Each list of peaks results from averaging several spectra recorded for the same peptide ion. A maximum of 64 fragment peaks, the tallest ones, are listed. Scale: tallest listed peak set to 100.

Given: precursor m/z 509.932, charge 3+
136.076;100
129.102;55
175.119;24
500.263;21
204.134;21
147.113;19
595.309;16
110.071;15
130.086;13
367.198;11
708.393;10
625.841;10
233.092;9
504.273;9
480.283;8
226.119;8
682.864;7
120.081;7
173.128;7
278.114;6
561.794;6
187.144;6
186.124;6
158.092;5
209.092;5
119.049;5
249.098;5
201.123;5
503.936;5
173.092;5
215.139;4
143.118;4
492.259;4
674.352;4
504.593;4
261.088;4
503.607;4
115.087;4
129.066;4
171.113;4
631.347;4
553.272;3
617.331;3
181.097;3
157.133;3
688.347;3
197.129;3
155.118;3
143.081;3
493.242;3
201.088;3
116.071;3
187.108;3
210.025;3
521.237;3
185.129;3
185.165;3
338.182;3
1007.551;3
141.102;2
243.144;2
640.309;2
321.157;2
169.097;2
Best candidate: YNKDGNKLDLYGK (prob. 0.99)
Mods: none | Theoretical neutral mass: 1526.7729 Da | Order not shown by the fragments: G5-K7
Explained peaks: 129.10 y1-H2O | 130.09 y1-NH3 | 136.08 imm Y | 147.11 y1 | 186.12 y2-H2O | 187.11 y2-NH3 | 204.13 y2 | 243.14 int NK | 261.09 b2-NH3 | 278.11 b2 | 367.20 y3 | 480.28 y4 | 493.24 a4 | 521.24 b4 | 561.79 y10²⁺ | 595.31 y5 | 617.33 y11-NH3²⁺ | 625.84 y11²⁺ | 674.35 y12-NH3²⁺ | 682.86 y12²⁺ | 708.39 y6 | 1007.55 y9

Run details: Sample from Escherichia coli. The experiment used HCD for fragmentation.